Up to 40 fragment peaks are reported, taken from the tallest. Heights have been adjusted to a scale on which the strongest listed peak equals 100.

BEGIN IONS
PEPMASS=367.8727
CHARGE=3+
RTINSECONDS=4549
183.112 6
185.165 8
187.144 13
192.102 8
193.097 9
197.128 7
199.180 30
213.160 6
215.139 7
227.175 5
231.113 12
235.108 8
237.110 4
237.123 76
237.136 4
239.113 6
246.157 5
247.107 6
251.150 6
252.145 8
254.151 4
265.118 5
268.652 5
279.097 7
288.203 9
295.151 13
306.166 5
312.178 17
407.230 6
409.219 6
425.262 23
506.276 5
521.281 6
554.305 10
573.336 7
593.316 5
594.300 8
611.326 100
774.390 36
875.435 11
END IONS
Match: ILTYGELHR
Confidence in the match: very high, 99%
Calculated mass: 1100.5978 Da | Error: -1.4 ppm | Explained intensity: 74% | Bonds covered: 6 of 8 | Protein: Acetyl-coenzyme A synthetase (acsA, Q8KBY0) | Location: 121-129 | Observed mass: 1100.596 Da | Residues whose order the peaks leave open: H8-R9
Ions assigned: 611.326 is y5, 237.123 is int. TY-CO, 774.390 is y6, 199.180 is a2, 425.262 is y3, 312.178 is y2, 295.151 is y2-NH3, 187.144 is int. LT-CO, 875.435 is y7, 554.305 is y4, 594.300 is y5-NH3, 197.128 is int. LT-H2O, 215.139 is int. LT, 247.107 is int. TY-H2O, 251.150 is int. LH, 227.175 is b2, 593.316 is y5-H2O, 265.118 is int. TY, 306.166 is y5²⁺, 268.652 is y4-H2O²⁺

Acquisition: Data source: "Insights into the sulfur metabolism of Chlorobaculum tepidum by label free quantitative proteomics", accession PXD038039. Sample species: Chlorobaculum tepidum TLS. Sample conditions: material: whole cell lysate; time: 20 hours post incubation. Protein digestion was performed with trypsin. Fragmentation by HCD.